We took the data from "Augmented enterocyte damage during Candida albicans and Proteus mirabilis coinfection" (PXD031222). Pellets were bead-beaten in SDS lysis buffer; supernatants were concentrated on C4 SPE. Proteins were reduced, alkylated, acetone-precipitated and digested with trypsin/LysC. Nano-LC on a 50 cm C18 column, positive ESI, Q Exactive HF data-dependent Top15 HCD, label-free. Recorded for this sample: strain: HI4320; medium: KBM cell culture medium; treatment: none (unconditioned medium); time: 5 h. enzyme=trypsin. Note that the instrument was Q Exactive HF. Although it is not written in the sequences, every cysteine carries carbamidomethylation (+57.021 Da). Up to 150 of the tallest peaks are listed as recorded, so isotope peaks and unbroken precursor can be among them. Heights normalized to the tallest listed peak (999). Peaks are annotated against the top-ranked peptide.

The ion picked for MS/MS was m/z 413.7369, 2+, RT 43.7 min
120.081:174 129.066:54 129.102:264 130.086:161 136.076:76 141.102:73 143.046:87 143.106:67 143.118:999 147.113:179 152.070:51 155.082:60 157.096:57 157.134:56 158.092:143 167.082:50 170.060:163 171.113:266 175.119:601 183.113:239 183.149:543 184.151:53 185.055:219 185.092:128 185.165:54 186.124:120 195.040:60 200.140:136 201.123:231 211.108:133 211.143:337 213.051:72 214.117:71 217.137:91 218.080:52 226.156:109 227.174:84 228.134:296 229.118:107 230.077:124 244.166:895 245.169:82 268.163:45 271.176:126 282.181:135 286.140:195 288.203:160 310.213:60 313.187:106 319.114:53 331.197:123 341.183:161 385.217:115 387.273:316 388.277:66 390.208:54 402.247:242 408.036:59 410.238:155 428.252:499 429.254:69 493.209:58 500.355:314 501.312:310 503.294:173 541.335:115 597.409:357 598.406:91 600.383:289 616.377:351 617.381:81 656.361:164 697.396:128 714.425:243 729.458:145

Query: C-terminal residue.
The residue is lysine (K).

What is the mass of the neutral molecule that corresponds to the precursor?
Applying (m/z − 1.00728) × 2 yields 825.459 Da.

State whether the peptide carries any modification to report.
None.

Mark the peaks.
147.113 (y1+), 244.166 (y2+), 331.197 (y3+), 428.252 (y4+), 541.335 (y5+), 656.361 (y6+), 171.113 (b2+), 286.140 (b3+), 129.102 (y1-H2O+), 130.086 (y1-NH3+), 226.156 (y2-H2O+), 313.187 (y3-H2O+), 410.238 (y4-H2O+), 143.118 (a2+), 245.169 (y2+ isotope), 429.254 (y4+ isotope)

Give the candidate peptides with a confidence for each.
1) GLDIPSPK: 99%
Probably mixed in: LNVVNLR (2+), giving 175.119 (y1+), 228.134 (b2+), 288.203 (y2+), 402.247 (y3+), 501.312 (y4+), 600.383 (y5+), 714.425 (y6+)